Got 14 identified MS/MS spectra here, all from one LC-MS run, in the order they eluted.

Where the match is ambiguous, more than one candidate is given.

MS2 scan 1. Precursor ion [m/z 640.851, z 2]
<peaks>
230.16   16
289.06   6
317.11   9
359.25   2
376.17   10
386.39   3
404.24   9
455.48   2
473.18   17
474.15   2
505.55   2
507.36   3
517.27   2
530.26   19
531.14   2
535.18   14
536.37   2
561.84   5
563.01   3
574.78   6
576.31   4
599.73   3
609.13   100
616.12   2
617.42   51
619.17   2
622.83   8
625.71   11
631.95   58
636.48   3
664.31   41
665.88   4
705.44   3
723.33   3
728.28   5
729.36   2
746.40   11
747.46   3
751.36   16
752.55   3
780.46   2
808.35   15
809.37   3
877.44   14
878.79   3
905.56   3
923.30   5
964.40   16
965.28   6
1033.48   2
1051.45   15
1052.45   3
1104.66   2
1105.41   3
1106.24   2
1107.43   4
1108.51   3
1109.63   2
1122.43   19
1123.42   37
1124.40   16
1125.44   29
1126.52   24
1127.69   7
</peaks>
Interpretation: (+229.16)-SSMESGPK(+229.16)
Confidence: 99%
Formula: C48[13C]8H95N11[15N]2O18S; Intensity explained: 50%; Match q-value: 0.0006
Fragment ions: {"289.06": "a1", "317.11": "b1", "376.17": "y1 or a2", "386.39": "b2-H2O", "404.24": "b2", "473.18": "y2", "474.15": "y2+i", "507.36": "a3", "517.27": "b3-H2O", "530.26": "y3", "531.14": "y3+i", "535.18": "b3", "536.37": "b3+i", "617.42": "y4", "631.95": "parent-H2O²⁺", "664.31": "b4", "723.33": "a5", "728.28": "y5-H2O", "746.40": "y5", "747.46": "y5+i", "751.36": "b5", "752.55": "b5+i", "808.35": "b6", "809.37": "b6+i", "877.44": "y6", "905.56": "b7", "964.40": "y7", "965.28": "y7+i"}

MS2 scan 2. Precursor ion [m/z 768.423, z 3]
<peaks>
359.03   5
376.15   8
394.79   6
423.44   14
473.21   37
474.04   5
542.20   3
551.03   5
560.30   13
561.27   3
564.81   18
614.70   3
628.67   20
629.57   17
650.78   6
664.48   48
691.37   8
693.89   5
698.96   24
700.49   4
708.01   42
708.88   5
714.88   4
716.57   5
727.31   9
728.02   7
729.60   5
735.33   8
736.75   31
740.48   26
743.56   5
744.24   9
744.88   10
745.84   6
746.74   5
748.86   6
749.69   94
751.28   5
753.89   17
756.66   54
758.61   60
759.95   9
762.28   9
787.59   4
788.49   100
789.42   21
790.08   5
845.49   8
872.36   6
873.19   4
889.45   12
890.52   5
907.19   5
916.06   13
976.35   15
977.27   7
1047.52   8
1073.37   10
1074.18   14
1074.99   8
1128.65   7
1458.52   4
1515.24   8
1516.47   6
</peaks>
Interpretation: (+229.16)-EK(+229.16)EPGEQASTPMSPK(+229.16)
Confidence: 99%
Formula: C91[13C]12H170N21[15N]3O32S; Intensity explained: 54%; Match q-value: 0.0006
Fragment ions: {"376.15": "y1", "394.79": "y5²⁺", "423.44": "b3²⁺", "473.21": "y2", "474.04": "y2+i", "542.20": "y3-H2O", "560.30": "y3", "561.27": "y3+i", "564.81": "b6²⁺", "628.67": "b7²⁺", "664.48": "b8²⁺", "691.37": "y4", "698.96": "b9-H2O²⁺", "708.01": "b9²⁺", "716.57": "b2", "758.61": "b10²⁺", "788.49": "y5", "789.42": "y5+i", "845.49": "b3", "889.45": "y6", "890.52": "y6+i", "916.06": "b13²⁺", "976.35": "y7", "977.27": "y7+i", "1047.52": "y8", "1128.65": "b6", "1458.52": "y12"}

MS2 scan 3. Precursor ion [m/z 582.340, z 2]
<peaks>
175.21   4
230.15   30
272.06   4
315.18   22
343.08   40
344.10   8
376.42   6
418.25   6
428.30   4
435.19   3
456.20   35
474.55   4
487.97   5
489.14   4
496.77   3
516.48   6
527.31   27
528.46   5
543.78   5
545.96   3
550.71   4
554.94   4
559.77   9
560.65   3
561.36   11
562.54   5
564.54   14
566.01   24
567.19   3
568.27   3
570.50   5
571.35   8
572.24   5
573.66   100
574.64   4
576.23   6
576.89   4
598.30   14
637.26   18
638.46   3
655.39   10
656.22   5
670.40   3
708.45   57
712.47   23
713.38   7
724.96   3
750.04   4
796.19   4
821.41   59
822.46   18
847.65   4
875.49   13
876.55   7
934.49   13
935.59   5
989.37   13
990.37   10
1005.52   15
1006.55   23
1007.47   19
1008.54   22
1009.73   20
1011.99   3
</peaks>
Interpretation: (+229.16)-LIAAGGYNR
Confidence: 99%
Formula: C49[13C]4H87N14[15N]O14; Intensity explained: 63%; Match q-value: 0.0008
Fragment ions: {"175.21": "y1", "272.06": "y2-NH3", "315.18": "a1", "343.08": "b1", "428.30": "a2", "435.19": "y3-NH3", "456.20": "b2", "527.31": "b3", "528.46": "b3+i", "566.01": "y5", "567.19": "y5+i", "573.66": "parent-H2O²⁺", "598.30": "b4", "637.26": "y6", "655.39": "b5", "656.22": "b5+i", "708.45": "y7", "712.47": "b6", "713.38": "b6+i", "821.41": "y8", "822.46": "y8+i", "875.49": "b7", "876.55": "b7+i", "989.37": "b8", "990.37": "b8+i"}

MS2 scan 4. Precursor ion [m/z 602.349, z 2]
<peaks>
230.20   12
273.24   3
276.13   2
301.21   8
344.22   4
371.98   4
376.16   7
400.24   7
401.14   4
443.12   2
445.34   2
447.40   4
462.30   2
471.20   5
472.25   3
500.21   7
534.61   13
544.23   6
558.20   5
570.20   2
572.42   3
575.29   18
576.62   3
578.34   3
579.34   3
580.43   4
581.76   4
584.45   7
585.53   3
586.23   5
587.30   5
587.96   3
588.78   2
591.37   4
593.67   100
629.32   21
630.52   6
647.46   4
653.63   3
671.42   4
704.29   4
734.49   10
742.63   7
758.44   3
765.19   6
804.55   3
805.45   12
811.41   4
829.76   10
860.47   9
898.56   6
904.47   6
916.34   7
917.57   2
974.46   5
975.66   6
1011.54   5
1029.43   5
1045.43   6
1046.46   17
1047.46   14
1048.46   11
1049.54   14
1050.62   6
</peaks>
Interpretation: (+229.16)-NGVELSSLR
Confidence: 99%
Formula: C48[13C]4H91N14[15N]O17; Intensity explained: 39%; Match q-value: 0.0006
Fragment ions: {"344.22": "b1", "462.30": "y4", "500.21": "b3", "575.29": "y5", "593.67": "parent-H2O²⁺", "629.32": "b4", "704.29": "y6", "811.41": "b6-H2O", "860.47": "y8", "898.56": "b7-H2O", "916.34": "b7", "1011.54": "b8-H2O", "1029.43": "b8"}

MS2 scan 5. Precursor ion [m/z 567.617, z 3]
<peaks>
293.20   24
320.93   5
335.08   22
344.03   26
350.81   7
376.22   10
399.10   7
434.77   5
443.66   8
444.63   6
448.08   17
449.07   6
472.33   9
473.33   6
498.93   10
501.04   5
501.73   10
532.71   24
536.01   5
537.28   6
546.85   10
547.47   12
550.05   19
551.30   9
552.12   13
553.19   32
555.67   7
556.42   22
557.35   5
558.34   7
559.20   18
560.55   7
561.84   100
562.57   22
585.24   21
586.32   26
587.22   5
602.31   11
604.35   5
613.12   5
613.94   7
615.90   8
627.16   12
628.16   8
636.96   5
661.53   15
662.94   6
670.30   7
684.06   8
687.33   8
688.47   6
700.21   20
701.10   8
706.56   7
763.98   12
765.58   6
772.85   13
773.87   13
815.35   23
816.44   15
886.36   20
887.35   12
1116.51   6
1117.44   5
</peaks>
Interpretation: (+229.16)-ELNTQWDHIC(+57.02)R
Confidence: 99%
Formula: C70[13C]4H114N21[15N]O22S; Intensity explained: 53%; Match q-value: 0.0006
Fragment ions: {"293.20": "y4²⁺", "335.08": "y2", "350.81": "y5²⁺", "434.77": "y6-H2O²⁺", "443.66": "y6²⁺", "448.08": "y3", "449.07": "y3+i", "472.33": "b2", "501.73": "b6²⁺", "559.20": "b7²⁺", "561.84": "parent-H2O³⁺", "585.24": "y4", "586.32": "b3", "587.22": "b3+i", "627.16": "b8²⁺", "670.30": "b4-NH3", "684.06": "b9²⁺", "687.33": "b4", "700.21": "y5", "701.10": "y5+i", "763.98": "b10²⁺", "815.35": "b5", "816.44": "b5+i", "886.36": "y6", "887.35": "y6+i", "1116.51": "b7", "1117.44": "b7+i"}

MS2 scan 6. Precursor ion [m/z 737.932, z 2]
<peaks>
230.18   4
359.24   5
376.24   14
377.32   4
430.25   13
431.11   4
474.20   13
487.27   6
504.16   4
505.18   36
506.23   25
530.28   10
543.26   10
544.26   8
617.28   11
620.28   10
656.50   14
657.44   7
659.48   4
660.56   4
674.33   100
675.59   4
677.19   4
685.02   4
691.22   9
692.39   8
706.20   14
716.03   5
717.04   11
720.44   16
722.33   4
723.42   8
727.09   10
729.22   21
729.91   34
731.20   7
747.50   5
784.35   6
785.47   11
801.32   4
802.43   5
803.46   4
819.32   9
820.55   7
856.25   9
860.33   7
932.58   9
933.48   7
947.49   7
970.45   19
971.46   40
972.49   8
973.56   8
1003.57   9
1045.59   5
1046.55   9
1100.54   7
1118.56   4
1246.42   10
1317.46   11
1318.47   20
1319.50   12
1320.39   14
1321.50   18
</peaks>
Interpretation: (+229.16)-AELLQADEK(+229.16)
Confidence: 99%
Formula: C59[13C]8H113N13[15N]2O21; Intensity explained: 43%; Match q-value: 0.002
Fragment ions: {"359.24": "y1-NH3", "376.24": "y1", "377.32": "y1+i", "430.25": "b2", "431.11": "b2+i", "487.27": "y2-H2O", "505.18": "y2", "543.26": "b3", "620.28": "y3", "656.50": "b4", "657.44": "b4+i", "674.33": "y4-NH3", "691.22": "y4", "729.91": "parent-NH3²⁺", "784.35": "b5", "801.32": "y5-H2O", "802.43": "y5-NH3", "819.32": "y5", "932.58": "y6", "970.45": "b7", "1045.59": "y7"}

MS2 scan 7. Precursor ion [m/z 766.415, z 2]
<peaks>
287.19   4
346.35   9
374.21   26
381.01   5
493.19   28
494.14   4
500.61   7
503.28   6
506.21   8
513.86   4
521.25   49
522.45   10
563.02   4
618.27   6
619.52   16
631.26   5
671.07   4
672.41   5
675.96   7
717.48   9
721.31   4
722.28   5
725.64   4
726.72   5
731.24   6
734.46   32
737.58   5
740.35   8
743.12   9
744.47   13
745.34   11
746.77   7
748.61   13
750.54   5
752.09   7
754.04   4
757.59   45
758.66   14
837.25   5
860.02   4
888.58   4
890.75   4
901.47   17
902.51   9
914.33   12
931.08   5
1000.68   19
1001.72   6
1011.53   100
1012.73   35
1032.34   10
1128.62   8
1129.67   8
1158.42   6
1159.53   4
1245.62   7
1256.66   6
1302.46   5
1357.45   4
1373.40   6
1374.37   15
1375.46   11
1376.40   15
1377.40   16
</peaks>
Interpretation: (+229.16)-GSFPPWVQQTR
Confidence: 99%
Formula: C68[13C]4H107N18[15N]O18; Intensity explained: 49%; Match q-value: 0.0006
Fragment ions: {"287.19": "b1", "346.35": "a2", "374.21": "b2", "493.19": "a3", "503.28": "b3-H2O", "506.21": "y8²⁺", "521.25": "b3", "618.27": "b4", "631.26": "y5", "757.59": "parent-H2O²⁺", "901.47": "b6", "902.51": "b6+i", "914.33": "y7", "1000.68": "b7", "1001.72": "b7+i", "1011.53": "y8", "1128.62": "b8", "1245.62": "y10", "1256.66": "b9"}

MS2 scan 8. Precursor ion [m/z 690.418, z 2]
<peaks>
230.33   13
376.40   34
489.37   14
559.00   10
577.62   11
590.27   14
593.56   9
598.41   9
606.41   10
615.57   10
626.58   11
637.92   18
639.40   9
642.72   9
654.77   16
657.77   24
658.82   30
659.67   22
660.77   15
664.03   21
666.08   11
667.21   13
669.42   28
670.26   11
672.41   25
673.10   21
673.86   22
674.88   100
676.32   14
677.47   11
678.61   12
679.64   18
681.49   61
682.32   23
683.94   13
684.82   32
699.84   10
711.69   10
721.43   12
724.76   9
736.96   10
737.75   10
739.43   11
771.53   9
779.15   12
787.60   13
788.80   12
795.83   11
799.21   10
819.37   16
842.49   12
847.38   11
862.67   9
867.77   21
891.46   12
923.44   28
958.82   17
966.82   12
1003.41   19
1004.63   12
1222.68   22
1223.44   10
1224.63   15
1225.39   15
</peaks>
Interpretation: (+229.16)-FSEQGLLK(+229.16)
Confidence: 90%
Formula: C58[13C]8H108N12[15N]2O17; Intensity explained: 14%; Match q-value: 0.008
Fragment ions: {"376.40": "y1", "489.37": "y2", "593.56": "b3", "681.49": "parent-H2O²⁺", "721.43": "b4", "787.60": "y5", "891.46": "b6"}

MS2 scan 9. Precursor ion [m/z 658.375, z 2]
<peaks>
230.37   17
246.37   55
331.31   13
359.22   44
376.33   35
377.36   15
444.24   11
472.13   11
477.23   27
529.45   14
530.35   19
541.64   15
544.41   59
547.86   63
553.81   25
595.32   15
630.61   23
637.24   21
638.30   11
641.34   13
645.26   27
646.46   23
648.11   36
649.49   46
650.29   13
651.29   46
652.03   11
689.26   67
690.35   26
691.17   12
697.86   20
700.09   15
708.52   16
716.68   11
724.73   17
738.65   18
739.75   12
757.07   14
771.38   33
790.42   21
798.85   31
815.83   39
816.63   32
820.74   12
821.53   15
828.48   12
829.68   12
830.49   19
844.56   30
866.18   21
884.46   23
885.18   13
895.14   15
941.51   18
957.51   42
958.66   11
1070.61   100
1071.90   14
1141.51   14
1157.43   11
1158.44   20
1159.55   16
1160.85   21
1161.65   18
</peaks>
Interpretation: (+229.16)-ELGELLGEAR
Confidence: 99%
Formula: C54[13C]4H99N14[15N]O19; Intensity explained: 31%; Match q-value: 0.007
Fragment ions: {"246.37": "y2", "331.31": "a1", "359.22": "b1", "444.24": "a2", "472.13": "b2", "529.45": "b3", "641.34": "y6-NH3 or b4-NH3", "649.49": "parent-H2O²⁺", "771.38": "b5", "844.56": "y8", "884.46": "b6", "941.51": "b7", "957.51": "y9", "958.66": "y9+i", "1070.61": "b8", "1141.51": "b9"}

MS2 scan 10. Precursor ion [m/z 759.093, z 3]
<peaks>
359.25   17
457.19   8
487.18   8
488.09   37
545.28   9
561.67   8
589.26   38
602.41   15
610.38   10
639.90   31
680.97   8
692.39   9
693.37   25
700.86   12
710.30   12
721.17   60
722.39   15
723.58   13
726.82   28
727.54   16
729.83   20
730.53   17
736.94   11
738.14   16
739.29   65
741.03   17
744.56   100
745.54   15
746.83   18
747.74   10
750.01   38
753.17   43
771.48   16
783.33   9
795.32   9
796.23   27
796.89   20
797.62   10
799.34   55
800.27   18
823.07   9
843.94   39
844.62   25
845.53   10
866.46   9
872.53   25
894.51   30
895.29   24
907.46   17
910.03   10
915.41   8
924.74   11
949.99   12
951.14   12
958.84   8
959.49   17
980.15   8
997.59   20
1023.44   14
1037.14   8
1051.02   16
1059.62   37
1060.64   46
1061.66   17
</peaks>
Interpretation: (+229.16)-EETPIPTPGSITIPRPQGR
Confidence: 99%
Formula: C97[13C]4H168N27[15N]O31; Intensity explained: 40%; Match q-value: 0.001
Fragment ions: {"359.25": "b1", "457.19": "y4", "488.09": "b2", "589.26": "b3", "639.90": "y12²⁺ or y18³⁺", "693.37": "y6-NH3", "710.30": "y6", "726.82": "b12²⁺", "739.29": "y14²⁺", "753.17": "parent-H2O³⁺", "783.33": "b13²⁺", "795.32": "y15²⁺", "799.34": "b5", "800.27": "b5+i", "843.94": "y16²⁺", "894.51": "y17²⁺", "907.46": "y8-NH3", "910.03": "b15²⁺", "958.84": "b16²⁺ or y18²⁺", "997.59": "b7", "1051.02": "b18²⁺"}

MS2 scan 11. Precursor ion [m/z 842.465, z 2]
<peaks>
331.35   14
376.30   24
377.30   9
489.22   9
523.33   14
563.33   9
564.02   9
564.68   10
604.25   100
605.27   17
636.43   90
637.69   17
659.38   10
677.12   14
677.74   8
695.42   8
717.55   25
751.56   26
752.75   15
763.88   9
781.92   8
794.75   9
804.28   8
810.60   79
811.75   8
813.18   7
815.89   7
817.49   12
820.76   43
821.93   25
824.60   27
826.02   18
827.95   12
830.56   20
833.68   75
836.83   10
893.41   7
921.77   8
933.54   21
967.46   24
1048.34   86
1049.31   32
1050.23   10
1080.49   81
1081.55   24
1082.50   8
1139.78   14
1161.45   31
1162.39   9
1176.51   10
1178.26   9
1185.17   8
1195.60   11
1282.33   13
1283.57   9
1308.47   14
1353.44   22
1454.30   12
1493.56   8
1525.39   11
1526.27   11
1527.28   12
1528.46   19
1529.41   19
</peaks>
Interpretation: (+229.16)-TASDLSEDLFK(+229.16)
Confidence: 99%
Formula: C69[13C]8H124N14[15N]2O25; Intensity explained: 57%; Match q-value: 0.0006
Fragment ions: {"331.35": "b1", "376.30": "y1", "377.30": "y1+i", "489.22": "b3", "523.33": "y2", "604.25": "b4", "605.27": "b4+i", "636.43": "y3", "677.74": "y10²⁺", "751.56": "y4", "752.75": "y4+i", "804.28": "b6", "833.68": "parent-H2O²⁺", "933.54": "b7", "967.46": "y6", "1048.34": "b8", "1049.31": "b8+i", "1080.49": "y7", "1081.55": "y7+i", "1161.45": "b9", "1162.39": "b9+i", "1195.60": "y8", "1308.47": "b10", "1353.44": "y10"}

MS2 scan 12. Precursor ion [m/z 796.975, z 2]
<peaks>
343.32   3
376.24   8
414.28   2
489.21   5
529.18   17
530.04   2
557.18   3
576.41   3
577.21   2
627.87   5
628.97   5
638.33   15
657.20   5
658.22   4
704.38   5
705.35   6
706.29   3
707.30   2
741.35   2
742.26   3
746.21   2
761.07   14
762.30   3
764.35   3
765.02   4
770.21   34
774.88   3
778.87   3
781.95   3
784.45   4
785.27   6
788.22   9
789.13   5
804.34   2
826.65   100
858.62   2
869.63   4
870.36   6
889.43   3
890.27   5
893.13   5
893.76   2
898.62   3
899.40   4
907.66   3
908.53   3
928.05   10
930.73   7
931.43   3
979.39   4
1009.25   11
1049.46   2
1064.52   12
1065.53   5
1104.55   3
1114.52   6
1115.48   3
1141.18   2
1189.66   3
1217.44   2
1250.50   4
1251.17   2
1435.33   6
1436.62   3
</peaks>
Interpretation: (+229.16)-LADNFVTNIK(+229.16)
Confidence: 90%
Formula: C67[13C]8H123N15[15N]2O20; Intensity explained: 18%; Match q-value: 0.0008
Fragment ions: {"376.24": "y1", "414.28": "b2", "489.21": "y2", "529.18": "b3", "530.04": "b3+i", "704.38": "y4", "788.22": "parent-H2O²⁺", "889.43": "b6", "1064.52": "y7", "1065.53": "y7+i", "1104.55": "b8", "1250.50": "y9"}

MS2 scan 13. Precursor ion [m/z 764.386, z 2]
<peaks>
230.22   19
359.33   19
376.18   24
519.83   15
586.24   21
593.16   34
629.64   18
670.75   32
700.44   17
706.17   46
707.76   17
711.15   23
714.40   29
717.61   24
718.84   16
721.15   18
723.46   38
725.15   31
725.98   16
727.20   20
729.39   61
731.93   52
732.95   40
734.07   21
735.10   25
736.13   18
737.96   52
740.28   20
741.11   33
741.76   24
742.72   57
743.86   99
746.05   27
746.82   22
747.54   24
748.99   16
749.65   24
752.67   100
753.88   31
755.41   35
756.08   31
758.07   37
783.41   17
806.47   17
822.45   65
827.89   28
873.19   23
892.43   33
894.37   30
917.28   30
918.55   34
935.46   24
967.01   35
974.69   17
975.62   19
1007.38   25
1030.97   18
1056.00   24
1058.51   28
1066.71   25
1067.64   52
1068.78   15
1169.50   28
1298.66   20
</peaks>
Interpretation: (+229.16)-EYALPFGWC(+57.02)R
Confidence: 90%
Formula: C69[13C]4H103N16[15N]O17S; Intensity explained: 18%; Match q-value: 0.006
Fragment ions: {"359.33": "b1", "593.16": "b3", "706.17": "b4", "725.15": "y5", "725.98": "y5+i", "755.41": "parent-H2O²⁺", "756.08": "parent-NH3²⁺", "822.45": "y6", "935.46": "y7", "1007.38": "b7", "1169.50": "y9"}

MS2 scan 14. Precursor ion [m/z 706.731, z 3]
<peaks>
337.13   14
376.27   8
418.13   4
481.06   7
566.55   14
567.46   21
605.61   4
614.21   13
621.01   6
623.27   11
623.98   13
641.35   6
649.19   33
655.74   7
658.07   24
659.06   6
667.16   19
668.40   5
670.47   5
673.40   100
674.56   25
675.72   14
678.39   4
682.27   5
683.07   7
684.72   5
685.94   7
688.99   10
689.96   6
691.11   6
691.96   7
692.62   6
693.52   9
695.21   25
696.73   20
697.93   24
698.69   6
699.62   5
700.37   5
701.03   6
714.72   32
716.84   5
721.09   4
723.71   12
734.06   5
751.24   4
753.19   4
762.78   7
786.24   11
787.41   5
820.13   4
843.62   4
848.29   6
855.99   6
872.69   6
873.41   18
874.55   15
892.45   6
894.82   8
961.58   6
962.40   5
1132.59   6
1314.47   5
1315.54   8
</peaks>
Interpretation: (+229.16)-LVYENINGLSIPSASGVR
Confidence: 99%
Formula: C91[13C]4H157N24[15N]O29; Intensity explained: 43%; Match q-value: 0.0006
Fragment ions: {"337.13": "y7²⁺", "418.13": "y4", "614.21": "b9-H2O²⁺", "623.27": "b9²⁺", "658.07": "b10-H2O²⁺", "667.16": "b10²⁺", "673.40": "y7", "674.56": "y7+i", "714.72": "b11-H2O²⁺", "723.71": "b11²⁺", "786.24": "y8", "787.41": "y8+i", "848.29": "b5", "873.41": "y9", "961.58": "b6", "1132.59": "b8"}

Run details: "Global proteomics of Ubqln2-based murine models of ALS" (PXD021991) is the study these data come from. Species in the dataset: Homo sapiens and Mus musculus. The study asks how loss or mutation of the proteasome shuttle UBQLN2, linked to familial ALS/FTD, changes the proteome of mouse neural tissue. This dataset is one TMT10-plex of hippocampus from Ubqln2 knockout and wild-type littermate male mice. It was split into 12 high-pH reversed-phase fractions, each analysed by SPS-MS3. Sample details: material: hippocampus; tmt channels: Ubqln2 knockout and wild type littermates mixed; method: TMT10-plex SPS-MS3, Orbitrap Fusion; fraction: 2. The peptides result from digestion with trypsin. Fragmentation | CID. MS2 resolution: low (0.5 m/z tolerance).